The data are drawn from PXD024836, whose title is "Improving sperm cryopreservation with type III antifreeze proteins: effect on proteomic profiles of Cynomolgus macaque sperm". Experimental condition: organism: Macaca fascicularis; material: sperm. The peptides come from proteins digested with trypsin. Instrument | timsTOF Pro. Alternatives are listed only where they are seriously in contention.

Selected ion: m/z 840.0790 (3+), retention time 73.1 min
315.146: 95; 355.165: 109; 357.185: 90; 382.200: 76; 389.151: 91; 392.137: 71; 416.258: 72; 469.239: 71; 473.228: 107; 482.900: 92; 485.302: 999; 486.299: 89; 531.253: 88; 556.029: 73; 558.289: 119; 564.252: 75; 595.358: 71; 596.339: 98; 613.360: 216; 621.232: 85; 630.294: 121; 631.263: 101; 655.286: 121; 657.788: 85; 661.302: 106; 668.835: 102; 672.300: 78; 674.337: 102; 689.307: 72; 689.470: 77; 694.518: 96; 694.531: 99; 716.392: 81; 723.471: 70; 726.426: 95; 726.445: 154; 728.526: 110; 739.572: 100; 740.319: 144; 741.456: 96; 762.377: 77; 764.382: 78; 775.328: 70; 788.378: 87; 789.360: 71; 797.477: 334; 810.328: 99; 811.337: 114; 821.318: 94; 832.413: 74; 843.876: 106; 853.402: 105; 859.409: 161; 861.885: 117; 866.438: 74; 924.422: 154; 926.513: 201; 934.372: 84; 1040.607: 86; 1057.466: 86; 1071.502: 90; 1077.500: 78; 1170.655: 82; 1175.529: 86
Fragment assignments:
485.302 y4
613.360 y5 +Q
726.445 y6 +L
797.477 y7 +A
926.513 y8 +E
689.307 b7
788.378 b8 +V
859.409 b9 +A
596.339 y5-NH3
Proposed sequence: LDSASSQVATMQMELEALQPQLK (highly likely)
Elemental formula: C106H180N28O38S2
Calculated mass: 2517.2455 Da
Mass error: -12.0 ppm
Cleavages seen: 8 of 22
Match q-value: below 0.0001
Measured neutral mass: 2517.215 Da
Residues whose order the peaks leave open: L1-Q7, T10-L15, P20-K23